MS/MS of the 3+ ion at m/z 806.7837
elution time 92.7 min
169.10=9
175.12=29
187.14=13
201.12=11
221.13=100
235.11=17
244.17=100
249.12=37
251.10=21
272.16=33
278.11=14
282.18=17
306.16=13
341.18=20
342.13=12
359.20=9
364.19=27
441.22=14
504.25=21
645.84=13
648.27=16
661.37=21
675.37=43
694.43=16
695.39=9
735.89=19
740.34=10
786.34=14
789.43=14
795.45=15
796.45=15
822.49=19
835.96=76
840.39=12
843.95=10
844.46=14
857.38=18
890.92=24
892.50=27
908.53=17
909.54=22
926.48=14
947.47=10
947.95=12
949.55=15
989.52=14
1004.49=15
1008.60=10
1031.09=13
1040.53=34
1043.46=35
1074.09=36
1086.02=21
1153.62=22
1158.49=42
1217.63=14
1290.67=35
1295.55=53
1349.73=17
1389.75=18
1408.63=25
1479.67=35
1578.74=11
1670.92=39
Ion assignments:
y1+ +R: 175.12
y5+: 661.37
y6+ +Q: 789.43
y7+ +H: 926.48
y8+ +N: 1040.53
y9+ +I: 1153.62
y10+ +H: 1290.67
y10++: 645.84
y11+ +V: 1389.75
y14+ +PAI: 1670.92
y14++: 835.96
y15++ +L: 892.50
y18++ +SYL: 1074.09
b2+ +[+57.0215]-TL: 272.16
b3+ +S: 359.20
b3-H2O+: 341.18
b4-H2O+: 504.25
a2+: 244.17
internal LPA: 282.18
internal LSY: 364.19
Suggested sequence: [+57.0215]-TLSYLLPAIVHINHQPFLER, probability 0.35

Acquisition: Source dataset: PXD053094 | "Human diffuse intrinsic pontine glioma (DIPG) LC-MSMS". Species sampled: Homo sapiens. Conditions of this sample: material: anti-Flag immunoprecipitate from whole-cell lysate; extract: Flag affinity pull-down, SDS-PAGE gel bands. Protease for the digest: trypsin. Instrument: Q Exactive HF (fragmentation by HCD).